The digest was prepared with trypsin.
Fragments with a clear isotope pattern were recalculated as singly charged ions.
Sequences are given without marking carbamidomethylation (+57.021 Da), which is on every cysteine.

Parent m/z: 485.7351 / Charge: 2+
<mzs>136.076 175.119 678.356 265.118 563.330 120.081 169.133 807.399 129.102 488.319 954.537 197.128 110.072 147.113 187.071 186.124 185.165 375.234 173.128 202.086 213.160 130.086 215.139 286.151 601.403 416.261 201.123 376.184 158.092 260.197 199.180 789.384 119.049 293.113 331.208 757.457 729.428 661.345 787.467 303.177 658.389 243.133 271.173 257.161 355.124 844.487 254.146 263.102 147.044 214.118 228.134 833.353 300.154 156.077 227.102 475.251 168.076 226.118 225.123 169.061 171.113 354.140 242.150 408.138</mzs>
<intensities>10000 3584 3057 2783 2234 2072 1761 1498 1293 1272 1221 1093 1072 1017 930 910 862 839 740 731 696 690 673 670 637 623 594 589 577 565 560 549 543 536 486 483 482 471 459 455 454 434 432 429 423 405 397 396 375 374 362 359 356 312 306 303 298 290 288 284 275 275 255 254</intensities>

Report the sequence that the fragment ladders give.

The precursor has m/z 485.7351 and charge 2+, which gives a neutral mass of 969.456 Da.

For the y series, read from the C-terminus and start from water plus a proton (19.018):
y1 175.119: +156.101 = R
y2 303.177: +128.058 = Q
y3 416.261: +113.084 = L/I
y4 563.330: +147.069 = F
y5 678.356: +115.026 = D
y6 807.399: +129.043 = E
Difference between MH+ and the last y ion: 163.06 = Y

b ions in order from the N-terminus, measured from a proton (1.007):
b2 293.113: +292.106 = possibly E + Y (order not shown)
b3 408.138: +115.025 = D

The match is the peptide YEDFLQR. Its calculated mass is 969.456 Da. Caveat: nothing in these steps tells L from I.

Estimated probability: 0.99
Peak identities:
imm F: 120.081
imm Y: 136.076
y(1)-NH3: 158.092
y(1): 175.119
LQ internal: 242.150
DF internal: 263.102
a(2): 265.118
y(2)-NH3: 286.151
b(2): 293.113
y(2): 303.177
DFL internal: 376.184
b(3): 408.138
y(3): 416.261
y(4): 563.330
y(5): 678.356
y(6)-H2O: 789.384
y(6): 807.399